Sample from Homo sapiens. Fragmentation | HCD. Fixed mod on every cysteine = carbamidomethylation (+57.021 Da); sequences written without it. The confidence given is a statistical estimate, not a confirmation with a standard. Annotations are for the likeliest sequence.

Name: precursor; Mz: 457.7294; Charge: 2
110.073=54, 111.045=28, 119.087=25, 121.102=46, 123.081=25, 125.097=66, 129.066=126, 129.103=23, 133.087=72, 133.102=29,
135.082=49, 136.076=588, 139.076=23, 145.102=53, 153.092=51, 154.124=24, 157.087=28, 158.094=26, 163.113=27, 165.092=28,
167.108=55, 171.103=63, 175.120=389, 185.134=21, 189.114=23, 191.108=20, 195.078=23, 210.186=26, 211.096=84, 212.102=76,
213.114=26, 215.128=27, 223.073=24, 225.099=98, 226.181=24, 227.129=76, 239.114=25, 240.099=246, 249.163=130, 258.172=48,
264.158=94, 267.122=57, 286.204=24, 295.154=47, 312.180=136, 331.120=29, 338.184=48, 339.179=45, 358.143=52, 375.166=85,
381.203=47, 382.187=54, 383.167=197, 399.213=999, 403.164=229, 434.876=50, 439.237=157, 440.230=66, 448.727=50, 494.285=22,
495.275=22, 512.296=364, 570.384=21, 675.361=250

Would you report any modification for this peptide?
Yes (cyclisation to pyroglutamate on the N-terminus).

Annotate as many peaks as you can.
y1 175.120, y2 312.180, y3 399.213, y4 512.296, y5 675.361, y5(2+) 338.184, b2 240.099, b3 403.164, y1-17 158.094, y2-17 295.154, y3-18 381.203, y3-17 382.187, y4-18 494.285, y4-17 495.275, b2-17 223.073, a2 212.102, a3 375.166, p-18(2+) 448.727, int(SH) 225.099, immonium H 110.073, immonium Y 136.076

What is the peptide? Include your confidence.
- (pyro)-QQYISHR (very high)

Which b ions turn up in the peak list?
b2 and b3.

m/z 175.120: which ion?
The ion y1 gives the peak at m/z 175.120; it corresponds to the last residue (R), charge 1+.

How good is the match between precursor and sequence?
Referenced to the computed m/z of 457.7276, the error is +4.0 ppm.

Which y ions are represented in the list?
y1, y2, y3, y4 and y5.